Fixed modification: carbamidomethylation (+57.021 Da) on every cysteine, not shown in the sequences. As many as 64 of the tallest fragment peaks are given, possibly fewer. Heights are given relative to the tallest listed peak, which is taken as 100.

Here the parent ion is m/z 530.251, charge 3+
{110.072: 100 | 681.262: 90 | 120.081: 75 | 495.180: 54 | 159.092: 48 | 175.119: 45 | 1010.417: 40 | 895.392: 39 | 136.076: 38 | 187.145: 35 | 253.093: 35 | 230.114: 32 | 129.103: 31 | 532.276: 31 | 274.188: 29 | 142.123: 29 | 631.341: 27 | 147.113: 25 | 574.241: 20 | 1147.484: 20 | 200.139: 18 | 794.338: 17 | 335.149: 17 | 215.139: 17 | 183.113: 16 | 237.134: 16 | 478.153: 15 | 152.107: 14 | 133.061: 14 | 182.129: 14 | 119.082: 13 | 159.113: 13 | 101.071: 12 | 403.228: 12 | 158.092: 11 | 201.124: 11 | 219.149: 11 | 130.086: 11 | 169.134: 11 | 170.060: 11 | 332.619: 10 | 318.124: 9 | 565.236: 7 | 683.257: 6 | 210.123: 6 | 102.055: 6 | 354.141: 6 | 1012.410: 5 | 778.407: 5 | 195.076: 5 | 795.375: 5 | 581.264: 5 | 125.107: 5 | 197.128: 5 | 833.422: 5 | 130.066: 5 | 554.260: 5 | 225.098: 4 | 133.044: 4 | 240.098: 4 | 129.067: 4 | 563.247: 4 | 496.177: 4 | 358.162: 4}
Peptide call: LTQVHDTIWCCR
Estimated confidence: 99%
Elemental formula: C67H105N21O20S2
Calculated monoisotopic mass: 1587.7286 Da
Protein match: Proteasome subunit beta (pcb-1, Q7S0Q9)
Taxon: Neurospora crassa
Neutral mass: 1587.731 Da
Residues the ladder does not order: L1-T2, Q3-V4
Ion assignments: 101.071 -> Imm-Q; 110.072 -> Imm-H; 133.044 -> Imm-C(cam); 158.092 -> y1-NH3+; 159.092 -> Imm-W; 175.119 -> y1+; 187.145 -> a2+; 197.128 -> b2-H2O+; 215.139 -> b2+; 225.098 -> internal-HD-CO; 230.114 -> internal-TQ; 237.134 -> internal-VH; 253.093 -> internal-HD; 318.124 -> y2-NH3+; 332.619 -> y4-NH3++; 335.149 -> y2+; 354.141 -> internal-HDT; 478.153 -> y3-NH3+; 495.180 -> y3+; 565.236 -> y8-H2O++; 574.241 -> y8++; 681.262 -> y4+; 794.338 -> y5+; 895.392 -> y6+; 1010.417 -> y7+; 1147.484 -> y8+

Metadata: Taxon: Neurospora crassa. Sample details: strain: FGSC 2489; genotype: wild type; medium: Vogel's salts, pre-grown on 2% sucrose; treatment: D-galacturonic acid + L-rhamnose; dose: 1 mM each; time: 2 minute. Peptides were generated by digestion with trypsin. Acquisition was done on Q Exactive.